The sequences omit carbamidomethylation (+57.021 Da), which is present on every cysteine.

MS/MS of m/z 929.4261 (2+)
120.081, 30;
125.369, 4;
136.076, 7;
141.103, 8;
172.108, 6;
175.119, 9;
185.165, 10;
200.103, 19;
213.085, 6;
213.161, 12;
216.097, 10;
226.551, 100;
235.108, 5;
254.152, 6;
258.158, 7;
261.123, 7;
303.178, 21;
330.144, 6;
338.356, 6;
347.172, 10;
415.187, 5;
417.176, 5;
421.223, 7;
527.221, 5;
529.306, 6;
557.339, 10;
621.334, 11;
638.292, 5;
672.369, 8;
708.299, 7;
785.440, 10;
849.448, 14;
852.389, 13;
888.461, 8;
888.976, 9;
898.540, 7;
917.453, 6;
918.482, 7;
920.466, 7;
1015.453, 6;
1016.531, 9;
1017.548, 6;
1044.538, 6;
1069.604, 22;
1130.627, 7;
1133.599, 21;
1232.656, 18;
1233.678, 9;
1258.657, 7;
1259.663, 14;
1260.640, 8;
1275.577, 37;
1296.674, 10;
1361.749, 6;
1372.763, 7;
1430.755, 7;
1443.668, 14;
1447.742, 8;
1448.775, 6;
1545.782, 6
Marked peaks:
175.119  y(1) +R
303.178  y(2) +Q
852.389  y(6)
1015.453  y(7) +Y
1275.577  y(9) +PY
638.292  y(9)^2
1443.668  y(11) +PA
415.187  b(4)
120.081  immonium F
136.076  immonium Y
Suggested sequence: EGIDPAPYYWFTDQR
Match probability: 0.90
Error: +0.4 ppm; Cleavages seen: 6 of 14; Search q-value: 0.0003
Apparently also in the isolation window: QAFSQYGNILDSIVM[Oxidation]R [z=2] - b(2) 200.103, b(3) 347.172, y(3) 421.223, y(5) 621.334, y(7) 849.448, y(10) 1133.599

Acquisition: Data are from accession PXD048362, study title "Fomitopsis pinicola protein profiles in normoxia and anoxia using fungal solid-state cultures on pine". Origin (species): Fomitopsis pinicola. Proteins were cut into peptides with trypsin. Instrument = Orbitrap Exploris 480.